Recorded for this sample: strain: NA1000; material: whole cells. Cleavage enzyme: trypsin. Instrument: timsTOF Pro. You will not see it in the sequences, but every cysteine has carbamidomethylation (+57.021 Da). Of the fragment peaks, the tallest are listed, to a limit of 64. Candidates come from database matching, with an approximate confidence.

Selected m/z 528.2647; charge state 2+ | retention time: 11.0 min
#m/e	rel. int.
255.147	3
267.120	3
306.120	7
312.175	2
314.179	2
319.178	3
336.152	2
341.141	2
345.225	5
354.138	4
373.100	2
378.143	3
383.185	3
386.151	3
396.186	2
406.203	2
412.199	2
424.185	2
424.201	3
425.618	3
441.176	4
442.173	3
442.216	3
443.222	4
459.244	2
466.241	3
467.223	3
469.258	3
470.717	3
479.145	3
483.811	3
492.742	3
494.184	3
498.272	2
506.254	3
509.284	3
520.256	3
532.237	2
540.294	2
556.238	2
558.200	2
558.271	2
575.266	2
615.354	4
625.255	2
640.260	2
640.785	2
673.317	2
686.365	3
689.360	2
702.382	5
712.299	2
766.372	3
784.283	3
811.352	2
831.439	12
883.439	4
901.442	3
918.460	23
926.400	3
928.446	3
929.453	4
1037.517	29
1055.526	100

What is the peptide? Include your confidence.
HSQ[+0.9840]SAQAVAR, probability 99%

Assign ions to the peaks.
345.225	y3
354.138	b3
441.176	b4
615.354	y6
640.260	b6
702.382	y7
831.439	y8
901.442	y9-NH3
918.460	y9

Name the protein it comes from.
L-methionine gamma-lyase (CCNA_03271, A0A0H3CCV9), residues 267 to 276.

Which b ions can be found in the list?
b3, b4 and b6.

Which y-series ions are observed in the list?
y3, y6, y7, y8 and y9.

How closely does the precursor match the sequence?
Referenced to the computed m/z of 528.2651, the error is -0.7 ppm.